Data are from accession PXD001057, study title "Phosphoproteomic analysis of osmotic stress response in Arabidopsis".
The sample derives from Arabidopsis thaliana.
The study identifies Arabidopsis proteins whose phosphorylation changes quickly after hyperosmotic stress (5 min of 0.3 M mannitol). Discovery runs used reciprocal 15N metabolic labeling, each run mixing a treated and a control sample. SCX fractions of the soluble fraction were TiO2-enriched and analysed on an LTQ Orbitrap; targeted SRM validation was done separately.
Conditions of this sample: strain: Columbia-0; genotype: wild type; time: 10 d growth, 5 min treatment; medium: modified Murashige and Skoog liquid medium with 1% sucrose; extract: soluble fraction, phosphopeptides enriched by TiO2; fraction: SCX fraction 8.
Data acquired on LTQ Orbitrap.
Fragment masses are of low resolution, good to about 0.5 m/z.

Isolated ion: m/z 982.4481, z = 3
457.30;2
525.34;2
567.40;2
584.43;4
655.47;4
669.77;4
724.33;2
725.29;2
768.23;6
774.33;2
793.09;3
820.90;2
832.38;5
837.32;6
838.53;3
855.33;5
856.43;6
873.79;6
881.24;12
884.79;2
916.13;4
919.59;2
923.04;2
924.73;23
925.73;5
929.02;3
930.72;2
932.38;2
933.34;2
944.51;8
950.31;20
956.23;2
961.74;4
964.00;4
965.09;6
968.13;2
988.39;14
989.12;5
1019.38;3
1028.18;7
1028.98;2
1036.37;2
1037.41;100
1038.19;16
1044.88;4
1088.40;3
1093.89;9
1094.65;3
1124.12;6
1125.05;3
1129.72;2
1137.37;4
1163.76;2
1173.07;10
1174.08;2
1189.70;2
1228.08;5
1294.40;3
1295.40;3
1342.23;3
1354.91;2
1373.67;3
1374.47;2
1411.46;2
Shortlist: none found